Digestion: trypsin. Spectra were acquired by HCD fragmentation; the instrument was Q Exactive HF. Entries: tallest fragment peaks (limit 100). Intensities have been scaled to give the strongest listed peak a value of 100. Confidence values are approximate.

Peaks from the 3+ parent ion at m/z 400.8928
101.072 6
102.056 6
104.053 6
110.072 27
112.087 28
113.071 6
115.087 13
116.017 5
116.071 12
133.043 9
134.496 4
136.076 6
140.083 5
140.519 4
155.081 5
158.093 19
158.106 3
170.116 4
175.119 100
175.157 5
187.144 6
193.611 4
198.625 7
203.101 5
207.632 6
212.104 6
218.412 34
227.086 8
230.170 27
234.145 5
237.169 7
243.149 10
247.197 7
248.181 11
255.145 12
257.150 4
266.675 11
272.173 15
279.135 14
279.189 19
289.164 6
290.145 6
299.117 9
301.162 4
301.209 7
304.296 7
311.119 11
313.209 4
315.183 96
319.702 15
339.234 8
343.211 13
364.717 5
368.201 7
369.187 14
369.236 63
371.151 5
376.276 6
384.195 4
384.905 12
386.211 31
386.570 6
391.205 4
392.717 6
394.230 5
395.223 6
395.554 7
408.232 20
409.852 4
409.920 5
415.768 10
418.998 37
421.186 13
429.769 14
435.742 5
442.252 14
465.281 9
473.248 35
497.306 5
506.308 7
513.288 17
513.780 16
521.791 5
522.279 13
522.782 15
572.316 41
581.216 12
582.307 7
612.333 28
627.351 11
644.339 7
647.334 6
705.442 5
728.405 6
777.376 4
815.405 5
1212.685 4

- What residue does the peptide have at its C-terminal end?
  Arginine, symbol R.

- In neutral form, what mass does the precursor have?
  1199.657 Da, where the mass equals 3 times (m/z − 1.00728).

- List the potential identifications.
  (tmt)-RQDVSPNR
Confidence: 99%

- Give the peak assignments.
  175.119 y1; 289.164 y2; 386.211 y3; 193.611 y3²⁺; 473.248 y4; 572.316 y5; 815.405 y7; 315.183 b3²⁺; 364.717 b4²⁺; 408.232 b5²⁺; 513.780 b7²⁺; 158.093 y1-NH3; 369.187 y3-NH3; 497.306 b2-NH3; 612.333 b3-NH3; 395.223 parent-NH3³⁺; 101.072 immonium Q; 112.087 immonium R-NH3; 230.170 tag ion; 395.554 parent-NH3³⁺+i